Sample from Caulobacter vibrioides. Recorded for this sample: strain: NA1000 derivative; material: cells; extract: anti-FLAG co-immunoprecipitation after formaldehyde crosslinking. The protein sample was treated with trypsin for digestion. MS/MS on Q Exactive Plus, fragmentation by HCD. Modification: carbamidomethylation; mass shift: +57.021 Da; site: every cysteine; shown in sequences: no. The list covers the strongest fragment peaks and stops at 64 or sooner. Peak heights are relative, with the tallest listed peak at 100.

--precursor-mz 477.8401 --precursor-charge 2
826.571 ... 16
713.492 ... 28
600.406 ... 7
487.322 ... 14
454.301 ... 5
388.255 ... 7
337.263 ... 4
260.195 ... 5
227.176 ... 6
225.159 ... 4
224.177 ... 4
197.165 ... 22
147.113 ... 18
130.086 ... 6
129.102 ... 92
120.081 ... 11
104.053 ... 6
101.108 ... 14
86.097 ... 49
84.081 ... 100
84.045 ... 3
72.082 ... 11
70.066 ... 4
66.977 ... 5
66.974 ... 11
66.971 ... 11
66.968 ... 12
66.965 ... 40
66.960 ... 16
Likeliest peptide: KLLIVGALK, 99%
Mods: none
Intensity explained: 71%
From protein: Soluble lytic murein transglycosylase SdpA (sdpA, A0A0H3C7P1)
Taxon: Caulobacter vibrioides
Stretches of unproven order: G6-A7
Matched peaks:
  72.08 Imm-V
  84.08 Imm-K-NH3
  86.10 Imm-L/I
  101.11 a(1)
  129.10 y(1)-H2O
  130.09 y(1)-NH3
  147.11 y(1)
  224.18 b(2)-H2O
  225.16 b(2)-NH3
  260.20 y(2)
  337.26 b(3)-H2O
  388.26 y(4)
  487.32 y(5)
  600.41 y(6)
  713.49 y(7)
  826.57 y(8)